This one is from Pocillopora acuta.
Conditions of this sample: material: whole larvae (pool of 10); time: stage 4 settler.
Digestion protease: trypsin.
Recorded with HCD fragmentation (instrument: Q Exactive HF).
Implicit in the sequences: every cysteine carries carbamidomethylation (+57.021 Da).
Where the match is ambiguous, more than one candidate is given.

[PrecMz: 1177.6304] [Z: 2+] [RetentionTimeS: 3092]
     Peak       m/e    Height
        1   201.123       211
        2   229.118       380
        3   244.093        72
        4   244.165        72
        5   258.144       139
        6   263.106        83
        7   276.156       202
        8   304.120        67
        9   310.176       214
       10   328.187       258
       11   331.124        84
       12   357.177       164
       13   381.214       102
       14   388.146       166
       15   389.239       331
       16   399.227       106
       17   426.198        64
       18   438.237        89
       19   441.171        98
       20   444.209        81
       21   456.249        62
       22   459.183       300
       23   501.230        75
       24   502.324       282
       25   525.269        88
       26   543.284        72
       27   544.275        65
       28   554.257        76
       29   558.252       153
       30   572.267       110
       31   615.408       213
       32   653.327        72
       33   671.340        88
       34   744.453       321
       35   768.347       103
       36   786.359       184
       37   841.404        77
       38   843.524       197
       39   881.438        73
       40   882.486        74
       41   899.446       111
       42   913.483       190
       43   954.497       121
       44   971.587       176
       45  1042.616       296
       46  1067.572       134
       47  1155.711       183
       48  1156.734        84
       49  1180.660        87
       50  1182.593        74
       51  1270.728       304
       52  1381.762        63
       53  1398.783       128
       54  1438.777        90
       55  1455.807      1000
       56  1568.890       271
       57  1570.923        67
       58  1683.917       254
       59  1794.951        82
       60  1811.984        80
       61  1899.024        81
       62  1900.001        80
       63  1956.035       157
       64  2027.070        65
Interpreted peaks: 276.156 = y2, 389.239 = y3, 502.324 = y4, 615.408 = y5, 744.453 = y6, 843.524 = y7, 971.587 = y8, 1042.616 = y9, 1155.711 = y10, 1270.728 = y11, 1398.783 = y12, 1455.807 = y13, 1568.890 = y14, 1683.917 = y15, 1811.984 = y16, 1899.024 = y17, 1956.035 = y18, 2027.070 = y19, 229.118 = b2, 328.187 = b3, 399.227 = b4, 456.249 = b5, 543.284 = b6, 671.340 = b7, 786.359 = b8, 899.446 = b9, 258.144 = y2-H2O, 1381.762 = y12-NH3, 1438.777 = y13-NH3, 1794.951 = y16-NH3, 310.176 = b3-H2O, 381.214 = b4-H2O, 438.237 = b5-H2O, 525.269 = b6-H2O, 653.327 = b7-H2O, 768.347 = b8-H2O, 881.438 = b9-H2O, 201.123 = a2, 244.093 = int(QD), 331.124 = int(SQD), 357.177 = int(QDI), 388.146 = int(GSQD), 444.209 = int(SQDI)
Likeliest peptide: EVVAGSQDIGQDLAQVELLIEK
Probability correct: 0.99
Other possibilities: n/a
Formula: C102H172N26O37 | Theoretical neutral mass: 2353.2377 Da | Explained intensity: 78% | Stretches of unproven order: E1-V2, E21-K22